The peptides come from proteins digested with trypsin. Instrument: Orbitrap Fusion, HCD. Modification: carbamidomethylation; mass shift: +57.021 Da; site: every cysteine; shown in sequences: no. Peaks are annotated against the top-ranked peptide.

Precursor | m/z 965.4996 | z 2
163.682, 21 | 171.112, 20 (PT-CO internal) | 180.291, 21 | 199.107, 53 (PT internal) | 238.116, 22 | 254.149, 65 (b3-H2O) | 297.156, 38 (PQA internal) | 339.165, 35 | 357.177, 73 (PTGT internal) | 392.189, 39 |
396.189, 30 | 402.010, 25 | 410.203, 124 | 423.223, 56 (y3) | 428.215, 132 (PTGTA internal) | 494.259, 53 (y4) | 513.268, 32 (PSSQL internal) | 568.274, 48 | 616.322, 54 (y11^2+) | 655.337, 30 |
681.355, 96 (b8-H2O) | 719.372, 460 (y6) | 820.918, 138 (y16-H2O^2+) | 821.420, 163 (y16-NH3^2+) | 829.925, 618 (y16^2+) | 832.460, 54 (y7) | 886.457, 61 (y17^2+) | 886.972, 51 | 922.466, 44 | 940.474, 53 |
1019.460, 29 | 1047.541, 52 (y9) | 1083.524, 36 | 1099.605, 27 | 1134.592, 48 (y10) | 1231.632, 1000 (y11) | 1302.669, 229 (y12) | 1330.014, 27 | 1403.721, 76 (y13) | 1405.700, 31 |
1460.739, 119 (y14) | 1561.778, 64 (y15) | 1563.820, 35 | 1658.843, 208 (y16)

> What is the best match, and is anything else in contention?
- GTIPTGTAPSSQLPQAFEK	0.99

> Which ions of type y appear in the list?
y3, y4, y6, y7, y9, y10, y11, y12, y13, y14, y15, y16 and y17.

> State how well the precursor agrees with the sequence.
Calculation gives m/z 965.4995, hence an error of +0.2 ppm.

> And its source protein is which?
Pseudomonalisin (pcp3, A0A0D8FWC4), residues 224 to 242.

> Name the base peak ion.
The signal at m/z 1231.632 is annotated y11: the last 11 residues (PSSQLPQAFEK), charge 1+.